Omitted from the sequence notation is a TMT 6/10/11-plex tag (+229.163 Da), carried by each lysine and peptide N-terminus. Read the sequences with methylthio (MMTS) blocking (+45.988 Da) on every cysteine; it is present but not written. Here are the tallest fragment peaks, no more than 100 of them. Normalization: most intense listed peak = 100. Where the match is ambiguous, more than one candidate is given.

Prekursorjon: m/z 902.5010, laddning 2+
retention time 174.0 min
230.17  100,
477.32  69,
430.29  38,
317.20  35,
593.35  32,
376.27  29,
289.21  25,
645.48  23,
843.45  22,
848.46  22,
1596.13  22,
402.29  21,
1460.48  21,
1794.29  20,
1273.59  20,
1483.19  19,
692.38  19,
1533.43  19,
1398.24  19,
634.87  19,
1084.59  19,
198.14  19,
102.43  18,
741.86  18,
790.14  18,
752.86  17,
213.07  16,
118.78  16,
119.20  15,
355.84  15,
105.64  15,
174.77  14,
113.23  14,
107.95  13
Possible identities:
  SLYSYIQQDTK [0.99]
Modified residues: only the fixed ones; Elemental formula: C76[13C]8H132N16[15N]2O25; Cleavages seen: 8 of 10; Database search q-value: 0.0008; Protein match: Annexin (ICE2, A0A5F9DEV8); Organism: Oryctolagus cuniculus; Neutral mass: 1802.987 Da; Residues the ladder does not order: S4-Y5, Q8-D9
Labelled peaks: y1 +K at 376.27, y2 +T at 477.32, y5 +QQD at 848.46, b1 +S at 317.20, b2 +L at 430.29, b3 +Y at 593.35, b5 +SY at 843.45, b7 +IQ at 1084.59, a1 at 289.21, a2 at 402.29, whole tag at 230.17

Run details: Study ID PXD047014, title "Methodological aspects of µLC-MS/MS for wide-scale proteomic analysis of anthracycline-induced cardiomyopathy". This one is from Oryctolagus cuniculus. The sample: strain: New Zealand White; material: left ventricular myocardium; tmt channels: daunorubicin-treated and saline control, 3 animals each. Protein cleavage by trypsin. The fragmentation method was HCD, and the measurements were made on Q Exactive.